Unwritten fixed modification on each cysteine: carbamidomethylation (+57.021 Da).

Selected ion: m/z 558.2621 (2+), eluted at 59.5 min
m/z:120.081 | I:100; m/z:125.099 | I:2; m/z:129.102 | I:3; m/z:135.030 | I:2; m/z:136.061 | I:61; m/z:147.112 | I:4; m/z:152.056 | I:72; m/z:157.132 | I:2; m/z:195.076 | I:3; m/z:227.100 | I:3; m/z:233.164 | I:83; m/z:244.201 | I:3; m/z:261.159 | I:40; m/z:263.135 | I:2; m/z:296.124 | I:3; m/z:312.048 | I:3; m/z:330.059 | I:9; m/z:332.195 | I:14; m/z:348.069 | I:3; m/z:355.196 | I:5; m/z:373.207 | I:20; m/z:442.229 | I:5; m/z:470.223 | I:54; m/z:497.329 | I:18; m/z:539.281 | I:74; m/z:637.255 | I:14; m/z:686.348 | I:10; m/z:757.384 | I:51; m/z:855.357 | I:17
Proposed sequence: FLAFPS[+79.9663]PEK
Confidence in the match: firm, 99%
Other candidates: -
Mods: phosphorylation on S6
Theoretical neutral mass: 1114.5100 Da
Share of listed intensity explained: 65%
Cleavages seen: 5 of 8
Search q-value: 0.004
From protein: Ran GTPase-activating protein 1 (RANGAP1, P46060)
Position in protein: 437-445
Species: Homo sapiens
Neutral mass: 1114.510 Da
Peptide ends: one end was not made by the enzyme
Stretches of unproven order: F1-L2, P5-S6, P7-E8
Peak annotations: [(147.112, "y1"), (373.207, "y3"), (637.255, "y5"), (855.357, "y7"), (261.159, "b2"), (332.195, "b3"), (129.102, "y1-H2O"), (355.196, "y3-H2O"), (442.229, "y4-H3PO4"), (539.281, "y5-H3PO4"), (686.348, "y6-H3PO4"), (757.384, "y7-H3PO4"), (233.164, "a2"), (227.100, "int(PE)"), (120.081, "imm. F")]

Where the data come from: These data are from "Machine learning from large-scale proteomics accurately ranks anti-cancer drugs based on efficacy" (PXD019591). The biological material was derived from Homo sapiens. Sample details: material: cancer cell line. For digestion, trypsin was used. Instrument of acquisition: Q Exactive Plus.